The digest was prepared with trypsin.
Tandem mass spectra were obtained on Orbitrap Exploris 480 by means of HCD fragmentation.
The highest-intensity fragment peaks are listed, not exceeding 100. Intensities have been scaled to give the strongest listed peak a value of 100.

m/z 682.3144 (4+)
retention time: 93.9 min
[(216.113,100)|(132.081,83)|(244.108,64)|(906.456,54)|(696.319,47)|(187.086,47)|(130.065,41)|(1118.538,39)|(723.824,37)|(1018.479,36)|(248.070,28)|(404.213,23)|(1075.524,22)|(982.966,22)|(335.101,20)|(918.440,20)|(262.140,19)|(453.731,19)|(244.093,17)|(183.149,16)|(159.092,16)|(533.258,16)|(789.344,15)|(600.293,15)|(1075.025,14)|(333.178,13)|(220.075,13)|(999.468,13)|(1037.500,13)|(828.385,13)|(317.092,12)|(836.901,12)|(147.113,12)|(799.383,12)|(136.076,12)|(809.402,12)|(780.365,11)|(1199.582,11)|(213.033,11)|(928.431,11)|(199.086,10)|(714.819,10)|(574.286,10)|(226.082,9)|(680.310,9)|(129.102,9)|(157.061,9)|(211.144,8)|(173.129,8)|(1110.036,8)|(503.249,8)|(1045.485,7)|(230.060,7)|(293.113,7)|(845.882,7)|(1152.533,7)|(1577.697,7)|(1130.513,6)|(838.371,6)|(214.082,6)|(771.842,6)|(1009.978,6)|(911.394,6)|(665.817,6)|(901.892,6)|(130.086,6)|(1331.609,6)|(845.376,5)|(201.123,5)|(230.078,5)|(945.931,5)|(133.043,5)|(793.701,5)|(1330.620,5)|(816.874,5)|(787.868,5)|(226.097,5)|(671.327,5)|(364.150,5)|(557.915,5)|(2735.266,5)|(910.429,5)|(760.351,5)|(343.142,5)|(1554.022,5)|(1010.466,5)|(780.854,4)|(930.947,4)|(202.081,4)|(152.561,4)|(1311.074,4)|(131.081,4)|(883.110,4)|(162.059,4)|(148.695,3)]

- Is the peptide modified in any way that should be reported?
  Yes, report carbamidomethylation on C4.

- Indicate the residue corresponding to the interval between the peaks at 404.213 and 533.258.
  A residue mass of 129.043, that of glutamate (E), matches the observed gap of 129.045.

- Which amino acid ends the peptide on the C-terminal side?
  Lysine, written K.

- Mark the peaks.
  129.102: y1-H2O, 130.086: y1-NH3, 133.043: C(cam) immonium, 136.076: Y immonium, 147.113: y1, 159.092: W immonium, 173.129: internal-SL-CO, 183.149: internal-PI-CO, 201.123: internal-SL, 202.081: internal-ND-CO, 211.144: internal-PI, 216.113: a2, 220.075: internal-SC(+57.02)-CO, 226.097: b2-H2O, 230.060: internal-SC(+57.02)-H2O, 230.078: internal-ND, 244.108: b2, 248.070: internal-SC(+57.02), 262.140: y2, 293.113: internal-EY, 317.092: internal-SC(+57.02)S-H2O, 333.178: y3, 335.101: internal-SC(+57.02)S, 364.150: internal-AEY, 404.213: y4, 453.731: y8²⁺, 503.249: internal-PIYE, 533.258: y5, 574.286: internal-PIYEA, 696.319: y6, 780.365: y13²⁺, 787.868: b13²⁺, 799.383: y20³⁺, 809.402: y7, 828.385: y21³⁺, 836.901: y14²⁺, 845.376: b14²⁺, 845.882: b14²⁺ 13C, 901.892: b15-H2O²⁺, 906.456: y8, 918.440: y15²⁺, 982.966: y16²⁺, 1009.978: y17-NH3²⁺, 1018.479: y17²⁺, 1037.500: y9, 1075.025: y18²⁺, 1075.524: y18²⁺ 13C, 1110.036: y19-NH3²⁺, 1118.538: y19²⁺, 1152.533: y10

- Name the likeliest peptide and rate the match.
  * GWSC(+57.02)SLAEYIRHNDMPIYEAADK (prob. 0.99)

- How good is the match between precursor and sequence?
  Referenced to the computed m/z of 682.3139, the error is +0.7 ppm.